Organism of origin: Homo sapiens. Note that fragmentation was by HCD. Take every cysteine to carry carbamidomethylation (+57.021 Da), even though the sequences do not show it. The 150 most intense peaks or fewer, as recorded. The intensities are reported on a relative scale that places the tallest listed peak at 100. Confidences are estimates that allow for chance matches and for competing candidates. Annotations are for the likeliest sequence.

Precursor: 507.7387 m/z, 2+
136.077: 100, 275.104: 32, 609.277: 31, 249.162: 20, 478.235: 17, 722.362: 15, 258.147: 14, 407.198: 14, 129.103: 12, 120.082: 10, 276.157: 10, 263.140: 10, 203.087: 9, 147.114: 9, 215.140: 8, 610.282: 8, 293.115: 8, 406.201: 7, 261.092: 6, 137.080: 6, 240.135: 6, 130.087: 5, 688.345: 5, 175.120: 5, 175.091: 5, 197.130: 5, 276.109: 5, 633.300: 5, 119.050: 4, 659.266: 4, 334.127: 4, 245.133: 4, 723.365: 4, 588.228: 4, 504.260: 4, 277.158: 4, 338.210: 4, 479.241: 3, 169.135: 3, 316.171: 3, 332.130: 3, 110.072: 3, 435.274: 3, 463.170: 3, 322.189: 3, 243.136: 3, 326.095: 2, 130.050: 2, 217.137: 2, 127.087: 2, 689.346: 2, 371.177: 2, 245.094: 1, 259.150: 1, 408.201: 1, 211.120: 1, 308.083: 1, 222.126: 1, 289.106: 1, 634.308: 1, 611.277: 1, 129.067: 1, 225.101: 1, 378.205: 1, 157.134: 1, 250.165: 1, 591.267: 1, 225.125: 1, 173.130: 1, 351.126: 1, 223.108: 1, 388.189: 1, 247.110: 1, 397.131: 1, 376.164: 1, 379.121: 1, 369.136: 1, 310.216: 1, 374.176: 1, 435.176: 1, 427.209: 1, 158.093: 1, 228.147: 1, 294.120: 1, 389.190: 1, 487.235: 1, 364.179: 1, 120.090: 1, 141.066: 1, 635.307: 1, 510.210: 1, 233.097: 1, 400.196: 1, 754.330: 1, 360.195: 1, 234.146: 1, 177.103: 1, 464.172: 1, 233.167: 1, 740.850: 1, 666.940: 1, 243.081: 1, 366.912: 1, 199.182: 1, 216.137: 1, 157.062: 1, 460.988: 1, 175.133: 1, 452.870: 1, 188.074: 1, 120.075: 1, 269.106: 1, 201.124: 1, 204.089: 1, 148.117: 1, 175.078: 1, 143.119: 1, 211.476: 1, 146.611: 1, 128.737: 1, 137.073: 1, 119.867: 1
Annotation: 129.103 y(1)-H2O, 130.050 b(1), 130.087 y(1)-NH3, 136.077 imm Y, 137.080 imm Y isotope, 147.114 y(1), 148.117 y(1) isotope, 175.091 int(MA-CO), 203.087 int(MA), 204.089 int(MA) isotope, 217.137 int(LM-CO), 233.097 int(ME-CO), 243.081 int(ME-H2O), 245.133 int(LM), 249.162 int(YL-CO), 250.165 int(YL-CO) isotope, 258.147 y(2)-H2O, 259.150 y(2)-H2O isotope, 261.092 int(ME), 275.104 b(2)-H2O, 276.109 b(2)-H2O isotope, 276.157 y(2), 277.158 int(YL), 293.115 b(2), 294.120 b(2) isotope, 316.171 int(LMA), 332.130 int(AME), 334.127 int(MAM), 378.205 a(3), 388.189 b(3)-H2O, 389.190 y(3)-H2O, 406.201 b(3), 407.198 y(3), 408.201 y(3) isotope, 463.170 int(MAME), 464.172 int(MAME) isotope, 478.235 y(4), 479.241 y(4) isotope, 591.267 y(5)-H2O, 609.277 y(5), 610.282 y(5) isotope, 722.362 y(6), 723.365 y(6) isotope
Likeliest peptide: [Acetyl]-SYLMAMEK
Match confidence: confident
Chemical formula: C44H71N9O14S2; Calculated monoisotopic mass: 1013.4562 Da; Mass error: +6.6 ppm; Share of listed intensity explained: 73%; Bonds covered: 7 of 7